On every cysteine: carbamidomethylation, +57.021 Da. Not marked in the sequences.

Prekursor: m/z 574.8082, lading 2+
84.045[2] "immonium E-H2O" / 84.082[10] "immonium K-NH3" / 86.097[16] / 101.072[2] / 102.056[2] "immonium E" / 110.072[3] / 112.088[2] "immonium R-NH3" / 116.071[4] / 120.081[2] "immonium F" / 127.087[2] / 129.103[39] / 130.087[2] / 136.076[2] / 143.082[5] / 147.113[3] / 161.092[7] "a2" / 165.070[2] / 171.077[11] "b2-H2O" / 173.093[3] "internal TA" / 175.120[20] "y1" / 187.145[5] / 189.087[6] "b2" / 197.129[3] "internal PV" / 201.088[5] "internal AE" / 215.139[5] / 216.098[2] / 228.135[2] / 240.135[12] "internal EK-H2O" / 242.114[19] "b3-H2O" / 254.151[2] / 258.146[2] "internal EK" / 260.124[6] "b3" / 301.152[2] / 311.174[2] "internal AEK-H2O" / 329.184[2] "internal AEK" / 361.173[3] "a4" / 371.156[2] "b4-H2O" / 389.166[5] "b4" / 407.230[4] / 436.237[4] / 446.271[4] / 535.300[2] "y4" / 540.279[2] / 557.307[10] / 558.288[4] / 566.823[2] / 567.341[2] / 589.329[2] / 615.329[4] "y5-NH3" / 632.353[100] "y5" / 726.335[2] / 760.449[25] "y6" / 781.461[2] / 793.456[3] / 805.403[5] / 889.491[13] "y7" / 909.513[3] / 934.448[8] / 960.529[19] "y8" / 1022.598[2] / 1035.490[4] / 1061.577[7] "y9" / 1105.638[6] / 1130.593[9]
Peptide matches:
#1 STAEKPVFNR [99%]
Modified residues: none; Monoisotopic mass: 1147.5986 Da; Mass error: +2.8 ppm; Matched intensity: 63%; Bond coverage: 7 of 9; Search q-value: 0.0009; Precursor neutral mass: 1147.602 Da; Termini: one end was not made by the enzyme; Residues the ladder does not order: V7-N9

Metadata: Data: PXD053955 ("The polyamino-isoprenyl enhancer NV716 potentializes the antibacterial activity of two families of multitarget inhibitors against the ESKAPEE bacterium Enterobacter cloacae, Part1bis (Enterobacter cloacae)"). The sample derives from Enterobacter cloacae. Recorded for this sample: strain: ATCC 23355; material: cell lysate; extract: streptavidin enrichment of click-labelled proteins. Digest: trypsin. The experiment used Q Exactive Plus as its mass spectrometer. Multiply charged fragments may be listed at their singly charged m/z, since the data were charge-deconvoluted.